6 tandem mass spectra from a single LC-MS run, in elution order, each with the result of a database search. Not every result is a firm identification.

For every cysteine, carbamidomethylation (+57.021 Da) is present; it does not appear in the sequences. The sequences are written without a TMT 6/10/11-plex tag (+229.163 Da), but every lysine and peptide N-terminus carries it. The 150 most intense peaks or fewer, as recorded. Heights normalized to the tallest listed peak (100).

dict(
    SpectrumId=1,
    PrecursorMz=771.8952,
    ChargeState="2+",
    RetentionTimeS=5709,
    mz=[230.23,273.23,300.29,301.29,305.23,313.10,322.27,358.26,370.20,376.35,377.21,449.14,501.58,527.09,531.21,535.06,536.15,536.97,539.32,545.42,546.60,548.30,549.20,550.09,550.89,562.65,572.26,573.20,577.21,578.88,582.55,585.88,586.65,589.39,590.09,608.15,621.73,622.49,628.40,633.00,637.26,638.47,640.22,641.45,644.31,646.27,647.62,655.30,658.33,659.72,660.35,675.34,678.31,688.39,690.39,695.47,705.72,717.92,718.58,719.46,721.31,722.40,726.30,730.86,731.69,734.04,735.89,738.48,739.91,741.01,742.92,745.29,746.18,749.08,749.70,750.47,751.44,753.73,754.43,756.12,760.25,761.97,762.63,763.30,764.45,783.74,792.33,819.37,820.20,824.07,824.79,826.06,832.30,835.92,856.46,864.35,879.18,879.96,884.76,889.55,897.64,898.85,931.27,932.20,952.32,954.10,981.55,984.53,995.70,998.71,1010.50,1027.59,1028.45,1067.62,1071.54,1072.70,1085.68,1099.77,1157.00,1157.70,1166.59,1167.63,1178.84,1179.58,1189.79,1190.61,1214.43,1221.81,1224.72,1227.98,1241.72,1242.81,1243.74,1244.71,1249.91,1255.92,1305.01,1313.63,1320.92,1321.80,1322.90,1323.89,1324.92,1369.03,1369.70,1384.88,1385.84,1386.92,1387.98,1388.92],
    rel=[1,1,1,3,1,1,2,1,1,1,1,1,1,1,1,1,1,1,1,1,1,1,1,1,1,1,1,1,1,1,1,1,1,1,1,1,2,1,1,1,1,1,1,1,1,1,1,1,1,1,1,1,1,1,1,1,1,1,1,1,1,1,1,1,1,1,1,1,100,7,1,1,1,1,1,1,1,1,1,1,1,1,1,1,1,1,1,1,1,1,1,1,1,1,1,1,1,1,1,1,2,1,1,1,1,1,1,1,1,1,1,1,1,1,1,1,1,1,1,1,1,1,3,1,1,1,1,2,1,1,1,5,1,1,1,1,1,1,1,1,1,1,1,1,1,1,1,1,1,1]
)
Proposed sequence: M(ox)VGGEIYPEFR
Certainty: about even

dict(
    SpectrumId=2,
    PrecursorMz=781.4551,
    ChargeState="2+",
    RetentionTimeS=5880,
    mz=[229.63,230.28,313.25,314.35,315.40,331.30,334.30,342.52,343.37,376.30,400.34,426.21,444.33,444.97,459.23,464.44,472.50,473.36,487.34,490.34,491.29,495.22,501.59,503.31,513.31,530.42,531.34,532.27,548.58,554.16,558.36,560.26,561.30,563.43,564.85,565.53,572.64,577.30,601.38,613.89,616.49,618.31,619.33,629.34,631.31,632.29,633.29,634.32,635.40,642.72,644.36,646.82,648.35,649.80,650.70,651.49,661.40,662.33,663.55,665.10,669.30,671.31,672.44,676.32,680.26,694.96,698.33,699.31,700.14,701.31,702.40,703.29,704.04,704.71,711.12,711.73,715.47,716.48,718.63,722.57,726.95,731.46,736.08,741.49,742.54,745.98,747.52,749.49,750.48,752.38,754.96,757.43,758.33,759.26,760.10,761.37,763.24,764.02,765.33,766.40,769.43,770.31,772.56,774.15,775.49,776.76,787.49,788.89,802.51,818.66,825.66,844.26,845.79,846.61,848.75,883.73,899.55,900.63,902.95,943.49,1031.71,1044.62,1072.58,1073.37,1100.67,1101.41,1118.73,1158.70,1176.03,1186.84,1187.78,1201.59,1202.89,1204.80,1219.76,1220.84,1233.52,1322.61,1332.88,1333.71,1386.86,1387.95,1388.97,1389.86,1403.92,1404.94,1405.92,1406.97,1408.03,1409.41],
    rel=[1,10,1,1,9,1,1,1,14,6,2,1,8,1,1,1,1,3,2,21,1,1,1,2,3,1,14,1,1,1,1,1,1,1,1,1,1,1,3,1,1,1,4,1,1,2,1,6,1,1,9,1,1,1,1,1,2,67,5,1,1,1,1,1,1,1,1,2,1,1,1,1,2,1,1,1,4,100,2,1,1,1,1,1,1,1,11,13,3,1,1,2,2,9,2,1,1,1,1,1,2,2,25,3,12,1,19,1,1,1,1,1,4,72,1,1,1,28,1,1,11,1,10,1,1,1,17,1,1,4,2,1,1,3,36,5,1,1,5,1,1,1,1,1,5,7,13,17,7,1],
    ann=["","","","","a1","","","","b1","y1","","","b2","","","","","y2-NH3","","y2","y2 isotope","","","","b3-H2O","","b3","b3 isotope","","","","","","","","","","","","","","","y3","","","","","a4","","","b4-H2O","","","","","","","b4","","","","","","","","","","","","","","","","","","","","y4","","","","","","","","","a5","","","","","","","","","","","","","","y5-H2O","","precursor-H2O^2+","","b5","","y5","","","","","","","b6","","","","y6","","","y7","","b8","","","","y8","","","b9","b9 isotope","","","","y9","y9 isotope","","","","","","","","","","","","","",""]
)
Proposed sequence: ITSMIAPENK
Certainty: almost certain
Calculated mass: 1560.8951 Da

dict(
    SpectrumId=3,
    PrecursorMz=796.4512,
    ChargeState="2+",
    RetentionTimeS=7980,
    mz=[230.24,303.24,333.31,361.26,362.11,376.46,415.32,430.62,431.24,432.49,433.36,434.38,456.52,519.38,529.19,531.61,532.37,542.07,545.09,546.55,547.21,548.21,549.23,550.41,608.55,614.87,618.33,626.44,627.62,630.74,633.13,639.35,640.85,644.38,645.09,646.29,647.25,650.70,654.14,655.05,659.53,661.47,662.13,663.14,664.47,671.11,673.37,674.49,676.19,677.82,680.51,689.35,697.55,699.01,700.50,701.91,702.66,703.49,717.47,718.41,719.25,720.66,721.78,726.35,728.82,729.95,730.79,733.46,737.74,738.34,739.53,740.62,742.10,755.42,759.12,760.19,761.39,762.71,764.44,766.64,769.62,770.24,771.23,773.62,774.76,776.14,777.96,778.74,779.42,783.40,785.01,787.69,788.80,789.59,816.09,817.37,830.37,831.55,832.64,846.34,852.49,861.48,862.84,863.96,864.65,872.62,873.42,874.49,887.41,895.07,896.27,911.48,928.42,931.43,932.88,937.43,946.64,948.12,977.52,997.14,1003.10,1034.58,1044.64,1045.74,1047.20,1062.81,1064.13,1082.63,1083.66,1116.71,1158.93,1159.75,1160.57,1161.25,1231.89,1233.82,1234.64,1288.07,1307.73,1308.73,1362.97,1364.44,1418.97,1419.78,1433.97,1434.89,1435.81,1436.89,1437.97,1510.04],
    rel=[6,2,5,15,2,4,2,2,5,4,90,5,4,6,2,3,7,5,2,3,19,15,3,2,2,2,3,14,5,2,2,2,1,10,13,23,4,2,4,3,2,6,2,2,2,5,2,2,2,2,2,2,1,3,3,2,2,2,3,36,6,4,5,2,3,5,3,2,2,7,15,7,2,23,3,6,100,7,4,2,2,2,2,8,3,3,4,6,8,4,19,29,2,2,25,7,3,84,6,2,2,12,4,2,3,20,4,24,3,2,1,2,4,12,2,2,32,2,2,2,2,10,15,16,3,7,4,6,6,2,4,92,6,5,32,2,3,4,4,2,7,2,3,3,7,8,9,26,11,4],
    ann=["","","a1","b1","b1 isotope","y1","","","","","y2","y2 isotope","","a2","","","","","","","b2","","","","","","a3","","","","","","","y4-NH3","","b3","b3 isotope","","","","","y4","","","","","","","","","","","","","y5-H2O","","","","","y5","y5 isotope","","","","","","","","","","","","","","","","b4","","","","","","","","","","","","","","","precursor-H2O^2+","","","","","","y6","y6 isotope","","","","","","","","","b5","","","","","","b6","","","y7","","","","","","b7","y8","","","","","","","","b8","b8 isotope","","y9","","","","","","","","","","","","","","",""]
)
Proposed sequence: MWVDLGIDGK
Certainty: almost certain
Calculated mass: 1590.8845 Da

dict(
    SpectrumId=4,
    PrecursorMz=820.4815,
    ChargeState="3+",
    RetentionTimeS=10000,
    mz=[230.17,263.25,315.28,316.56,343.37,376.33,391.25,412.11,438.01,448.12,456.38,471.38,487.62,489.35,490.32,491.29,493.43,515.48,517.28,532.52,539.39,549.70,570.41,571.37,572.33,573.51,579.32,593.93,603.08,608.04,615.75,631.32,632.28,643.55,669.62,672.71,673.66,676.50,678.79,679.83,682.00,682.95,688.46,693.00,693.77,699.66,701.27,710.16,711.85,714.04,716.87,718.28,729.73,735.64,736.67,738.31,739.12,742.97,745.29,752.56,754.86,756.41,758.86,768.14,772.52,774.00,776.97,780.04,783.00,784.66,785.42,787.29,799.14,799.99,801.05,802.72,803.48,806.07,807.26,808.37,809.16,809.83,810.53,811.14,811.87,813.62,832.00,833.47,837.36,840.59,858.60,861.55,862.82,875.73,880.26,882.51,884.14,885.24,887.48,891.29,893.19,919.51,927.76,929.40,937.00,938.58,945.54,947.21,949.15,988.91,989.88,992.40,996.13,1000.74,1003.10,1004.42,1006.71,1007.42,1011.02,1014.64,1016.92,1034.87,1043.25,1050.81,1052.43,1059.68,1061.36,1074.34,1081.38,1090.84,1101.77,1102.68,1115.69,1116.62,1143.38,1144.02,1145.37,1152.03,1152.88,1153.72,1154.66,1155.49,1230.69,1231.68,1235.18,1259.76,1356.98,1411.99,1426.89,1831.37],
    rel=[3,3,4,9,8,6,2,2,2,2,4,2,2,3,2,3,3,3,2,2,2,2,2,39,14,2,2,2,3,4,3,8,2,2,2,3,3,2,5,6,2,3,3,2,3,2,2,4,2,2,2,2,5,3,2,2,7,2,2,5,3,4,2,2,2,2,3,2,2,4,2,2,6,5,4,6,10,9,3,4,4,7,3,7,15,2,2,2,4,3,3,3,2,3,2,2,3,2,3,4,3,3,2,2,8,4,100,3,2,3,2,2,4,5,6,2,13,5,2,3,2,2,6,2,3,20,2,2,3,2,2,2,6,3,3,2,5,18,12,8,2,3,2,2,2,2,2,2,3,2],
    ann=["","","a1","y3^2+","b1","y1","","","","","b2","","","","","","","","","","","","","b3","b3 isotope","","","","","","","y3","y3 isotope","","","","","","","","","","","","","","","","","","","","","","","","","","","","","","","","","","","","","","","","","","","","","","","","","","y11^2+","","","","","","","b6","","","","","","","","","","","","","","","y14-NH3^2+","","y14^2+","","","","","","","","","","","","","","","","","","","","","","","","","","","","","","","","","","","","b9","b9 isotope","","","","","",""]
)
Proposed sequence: IIDPATYLNQLIEDVRK
Certainty: almost certain
Calculated mass: 2458.4201 Da

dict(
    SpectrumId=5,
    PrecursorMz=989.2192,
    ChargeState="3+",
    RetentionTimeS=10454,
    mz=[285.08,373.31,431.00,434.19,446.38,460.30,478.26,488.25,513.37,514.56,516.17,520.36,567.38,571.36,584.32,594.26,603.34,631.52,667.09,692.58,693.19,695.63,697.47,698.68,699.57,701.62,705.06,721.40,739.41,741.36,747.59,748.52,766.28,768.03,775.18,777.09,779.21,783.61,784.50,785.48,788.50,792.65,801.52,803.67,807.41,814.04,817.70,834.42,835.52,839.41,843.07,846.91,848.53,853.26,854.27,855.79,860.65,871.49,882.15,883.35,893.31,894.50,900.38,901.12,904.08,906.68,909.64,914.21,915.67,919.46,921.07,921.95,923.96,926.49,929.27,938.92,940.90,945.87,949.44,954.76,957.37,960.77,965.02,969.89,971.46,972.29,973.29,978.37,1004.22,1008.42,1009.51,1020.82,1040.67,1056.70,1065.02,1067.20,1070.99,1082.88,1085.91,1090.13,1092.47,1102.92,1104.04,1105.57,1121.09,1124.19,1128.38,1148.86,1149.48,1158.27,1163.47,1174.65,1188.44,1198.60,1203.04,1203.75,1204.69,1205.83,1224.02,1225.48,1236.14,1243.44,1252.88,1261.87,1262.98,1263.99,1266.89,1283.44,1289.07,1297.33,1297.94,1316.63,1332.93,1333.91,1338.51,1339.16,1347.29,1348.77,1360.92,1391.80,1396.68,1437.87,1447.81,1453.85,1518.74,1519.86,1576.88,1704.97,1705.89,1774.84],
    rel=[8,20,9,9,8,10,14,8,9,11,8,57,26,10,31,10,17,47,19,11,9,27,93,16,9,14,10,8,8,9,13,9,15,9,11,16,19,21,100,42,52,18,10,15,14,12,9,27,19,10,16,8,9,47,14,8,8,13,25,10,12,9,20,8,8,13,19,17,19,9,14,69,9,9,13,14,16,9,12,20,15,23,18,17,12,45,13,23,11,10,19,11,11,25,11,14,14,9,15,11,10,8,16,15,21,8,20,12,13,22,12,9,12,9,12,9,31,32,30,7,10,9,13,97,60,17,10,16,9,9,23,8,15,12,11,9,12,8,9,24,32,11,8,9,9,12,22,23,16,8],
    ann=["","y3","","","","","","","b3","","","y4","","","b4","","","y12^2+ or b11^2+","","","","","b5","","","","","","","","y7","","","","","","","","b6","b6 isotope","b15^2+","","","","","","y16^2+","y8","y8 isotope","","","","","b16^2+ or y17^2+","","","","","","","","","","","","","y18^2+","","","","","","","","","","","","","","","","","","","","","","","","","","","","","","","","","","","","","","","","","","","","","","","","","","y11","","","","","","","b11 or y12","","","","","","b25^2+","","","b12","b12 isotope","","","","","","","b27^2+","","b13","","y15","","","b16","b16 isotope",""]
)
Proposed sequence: LVAALSPGPLLADGAEGPLCSGGLFVVR
Certainty: almost certain
Calculated mass: 2964.6310 Da

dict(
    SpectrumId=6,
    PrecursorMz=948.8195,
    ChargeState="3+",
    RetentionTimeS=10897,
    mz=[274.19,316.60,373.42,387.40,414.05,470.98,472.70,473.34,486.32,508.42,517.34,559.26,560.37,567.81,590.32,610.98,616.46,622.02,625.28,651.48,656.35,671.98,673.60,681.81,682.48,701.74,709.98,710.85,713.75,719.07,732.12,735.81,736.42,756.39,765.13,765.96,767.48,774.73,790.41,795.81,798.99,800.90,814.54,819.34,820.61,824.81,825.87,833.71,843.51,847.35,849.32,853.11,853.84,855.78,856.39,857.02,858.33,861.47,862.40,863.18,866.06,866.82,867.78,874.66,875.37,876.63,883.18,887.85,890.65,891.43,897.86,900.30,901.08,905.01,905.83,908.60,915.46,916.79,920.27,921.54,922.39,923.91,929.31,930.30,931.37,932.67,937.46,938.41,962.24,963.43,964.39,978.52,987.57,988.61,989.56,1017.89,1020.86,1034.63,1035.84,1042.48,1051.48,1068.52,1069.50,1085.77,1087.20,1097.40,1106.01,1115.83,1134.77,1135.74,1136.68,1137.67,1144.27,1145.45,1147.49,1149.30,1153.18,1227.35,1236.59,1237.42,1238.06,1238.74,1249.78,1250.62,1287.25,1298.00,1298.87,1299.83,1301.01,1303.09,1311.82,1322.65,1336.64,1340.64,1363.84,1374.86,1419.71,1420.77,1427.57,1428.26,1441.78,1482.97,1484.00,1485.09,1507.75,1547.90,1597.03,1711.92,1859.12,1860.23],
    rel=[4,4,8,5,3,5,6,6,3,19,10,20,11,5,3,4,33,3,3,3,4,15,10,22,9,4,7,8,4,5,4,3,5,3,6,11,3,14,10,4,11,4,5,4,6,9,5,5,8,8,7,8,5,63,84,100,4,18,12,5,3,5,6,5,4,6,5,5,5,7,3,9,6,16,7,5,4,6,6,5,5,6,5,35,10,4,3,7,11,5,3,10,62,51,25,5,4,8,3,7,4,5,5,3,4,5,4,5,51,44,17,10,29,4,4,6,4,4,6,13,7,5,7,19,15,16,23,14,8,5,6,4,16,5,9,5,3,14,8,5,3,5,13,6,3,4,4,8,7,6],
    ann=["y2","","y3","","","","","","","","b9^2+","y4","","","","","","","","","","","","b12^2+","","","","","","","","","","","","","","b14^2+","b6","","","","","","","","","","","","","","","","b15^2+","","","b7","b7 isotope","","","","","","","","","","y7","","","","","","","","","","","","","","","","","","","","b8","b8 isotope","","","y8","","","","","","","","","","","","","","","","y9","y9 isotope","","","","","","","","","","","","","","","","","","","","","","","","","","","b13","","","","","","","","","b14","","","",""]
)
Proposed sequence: GGDETTATASELGQYFPAFLWVVR
Certainty: highly likely
Calculated mass: 2843.4333 Da

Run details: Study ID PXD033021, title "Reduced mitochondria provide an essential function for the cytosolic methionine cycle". Sample from Paratrimastix pyriformis. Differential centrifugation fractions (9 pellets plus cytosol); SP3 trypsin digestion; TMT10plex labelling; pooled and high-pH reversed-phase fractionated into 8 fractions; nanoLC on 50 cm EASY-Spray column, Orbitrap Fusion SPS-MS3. Sample conditions: material: cells; tmt channels: differential centrifugation subcellular fractions (LOPIT). Proteins were digested with trypsin. Tandem mass spectra were obtained on Orbitrap Fusion by means of CID fragmentation. Fragments were measured at unit resolution, so match them within 0.5 m/z.